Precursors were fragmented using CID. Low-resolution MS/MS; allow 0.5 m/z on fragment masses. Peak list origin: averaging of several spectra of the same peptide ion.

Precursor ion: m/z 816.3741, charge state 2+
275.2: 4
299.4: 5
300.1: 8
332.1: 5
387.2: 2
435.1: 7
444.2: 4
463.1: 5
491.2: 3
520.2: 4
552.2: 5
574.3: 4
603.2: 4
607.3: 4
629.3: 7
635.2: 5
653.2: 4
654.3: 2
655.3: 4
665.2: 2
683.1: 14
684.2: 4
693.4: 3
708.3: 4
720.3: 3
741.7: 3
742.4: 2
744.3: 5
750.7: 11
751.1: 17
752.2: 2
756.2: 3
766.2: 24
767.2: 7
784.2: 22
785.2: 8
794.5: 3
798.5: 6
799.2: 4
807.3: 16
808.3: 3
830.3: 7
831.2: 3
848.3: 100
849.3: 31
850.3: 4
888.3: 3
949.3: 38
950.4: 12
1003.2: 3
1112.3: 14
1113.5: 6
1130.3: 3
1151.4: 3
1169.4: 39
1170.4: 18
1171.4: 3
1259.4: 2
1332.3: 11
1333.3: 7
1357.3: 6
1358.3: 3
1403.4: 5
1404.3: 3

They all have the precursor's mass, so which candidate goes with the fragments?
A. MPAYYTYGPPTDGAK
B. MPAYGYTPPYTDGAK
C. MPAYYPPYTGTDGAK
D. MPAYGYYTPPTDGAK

Option B: MPAYGYTPPYTDGAK.

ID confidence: confident
Fragment assignments: y5 = 491.2, y8 = 848.3, y9 = 949.3, y10 = 1112.3, y11 = 1169.4, y12 = 1332.3, y13 = 1403.4, y14++ = 750.7, b3 = 300.1, b4 = 463.1, b5 = 520.2, b6 = 683.1, b7 = 784.2, b12 = 1357.3, y8-H2O = 830.3, y11-H2O = 1151.4, b6-H2O = 665.2, b7-H2O = 766.2, a4 = 435.1, a7 = 756.2, precursor-H2O++ = 807.3, b6 isotope = 684.2, b7-H2O isotope = 767.2, b7 isotope = 785.2, y8 isotope = 849.3, y9 isotope = 950.4, y10 isotope = 1113.5, y11 isotope = 1170.4, y12 isotope = 1333.3, b12 isotope = 1358.3, y13 isotope = 1404.3